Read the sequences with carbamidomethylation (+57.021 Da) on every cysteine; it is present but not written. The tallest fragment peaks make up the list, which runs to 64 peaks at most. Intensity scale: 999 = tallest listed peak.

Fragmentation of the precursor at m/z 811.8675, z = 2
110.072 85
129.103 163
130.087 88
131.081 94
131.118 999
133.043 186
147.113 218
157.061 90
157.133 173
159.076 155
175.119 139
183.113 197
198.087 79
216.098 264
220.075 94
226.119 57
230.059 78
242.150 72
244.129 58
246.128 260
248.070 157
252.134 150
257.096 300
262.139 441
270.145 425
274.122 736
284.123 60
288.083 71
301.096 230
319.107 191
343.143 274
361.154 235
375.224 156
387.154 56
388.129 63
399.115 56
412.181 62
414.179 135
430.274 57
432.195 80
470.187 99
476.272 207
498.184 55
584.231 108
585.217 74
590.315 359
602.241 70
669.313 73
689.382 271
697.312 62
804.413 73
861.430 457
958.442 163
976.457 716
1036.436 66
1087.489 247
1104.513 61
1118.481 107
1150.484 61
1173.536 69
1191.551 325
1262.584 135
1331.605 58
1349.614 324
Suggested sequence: LCSASQN(deam)GDVNTIDK - 0.99
Modified residues: deamidation on N7
Elemental formula: C64H107N19O28S
Share of listed intensity explained: 68%
Bond coverage: 13 of 14
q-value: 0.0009
Observed mass: 1621.720 Da
Labelled peaks: y1-18 129.10, y1-17 130.09, internal SA-28 131.08, imm C(cam) 133.04, y1 147.11, internal SA 159.08, internal SQ-18 198.09, internal SQ 216.10, internal CS-28 220.08, internal CS-18 230.06, y2-18 244.13, a2 246.13, internal CS 248.07, y2 262.14, b2 274.12, internal N(deam)GD 288.08, internal CSA-18 301.10, internal CSA 319.11, b3-18 343.14, b3 361.15, y3 375.22, internal N(deam)GDV 387.15, b4-18 414.18, b4 432.20, y4 476.27, y5 590.32, y6 689.38, y7 804.41, y8 861.43, y9-18 958.44, y9 976.46, y10-17 1087.49, y10 1104.51, y11-18 1173.54, y11 1191.55, y12 1262.58, y13-18 1331.61, y13 1349.61

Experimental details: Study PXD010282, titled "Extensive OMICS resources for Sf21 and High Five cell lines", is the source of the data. The study's record names Spodoptera frugiperda and Trichoplusia ni. Sample details: strain: Sf21; material: cells; extract: tryptic peptides, high pH reversed-phase prefractionated; method: MaxQuant Andromeda peak list, HCD FTMS. Enzymatic digestion was performed using trypsin. Fragment peaks have been charge-reduced to 1+ wherever their charge could be determined.